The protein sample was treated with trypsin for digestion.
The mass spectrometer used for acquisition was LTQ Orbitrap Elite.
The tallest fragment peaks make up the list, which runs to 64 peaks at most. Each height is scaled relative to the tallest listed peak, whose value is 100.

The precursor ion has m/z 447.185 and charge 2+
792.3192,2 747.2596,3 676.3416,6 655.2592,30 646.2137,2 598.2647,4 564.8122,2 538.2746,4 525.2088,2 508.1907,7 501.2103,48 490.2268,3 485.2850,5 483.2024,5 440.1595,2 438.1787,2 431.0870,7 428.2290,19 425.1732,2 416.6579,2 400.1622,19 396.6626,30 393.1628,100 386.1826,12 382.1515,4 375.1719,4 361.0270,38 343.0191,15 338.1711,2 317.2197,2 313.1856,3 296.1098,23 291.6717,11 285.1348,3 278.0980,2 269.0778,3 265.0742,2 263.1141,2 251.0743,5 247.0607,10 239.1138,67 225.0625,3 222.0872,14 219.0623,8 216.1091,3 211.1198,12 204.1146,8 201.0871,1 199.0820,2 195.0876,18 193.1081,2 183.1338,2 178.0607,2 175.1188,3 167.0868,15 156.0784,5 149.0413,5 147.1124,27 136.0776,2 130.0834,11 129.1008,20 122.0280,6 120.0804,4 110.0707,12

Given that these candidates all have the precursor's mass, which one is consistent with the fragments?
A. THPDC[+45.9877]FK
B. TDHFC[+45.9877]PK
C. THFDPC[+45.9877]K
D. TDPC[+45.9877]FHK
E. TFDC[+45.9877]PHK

Answer: C

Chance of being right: 99%
Annotation: 147.1124 is y1+, 296.1098 is y2+, 393.1628 is y3+, 508.1907 is y4+, 655.2592 is y5+, 792.3192 is y6+, 396.6626 is y6++, 239.1138 is b2+, 386.1826 is b3+, 501.2103 is b4+, 598.2647 is b5+, 747.2596 is b6+, 129.1008 is y1-H2O+, 278.0980 is y2-H2O+, 483.2024 is b4-H2O+, 211.1198 is a2+, 438.1787 is precursor-H2O++, 285.1348 is internal HF, 400.1622 is internal HFD, 110.0707 is imm. H, 120.0804 is imm. F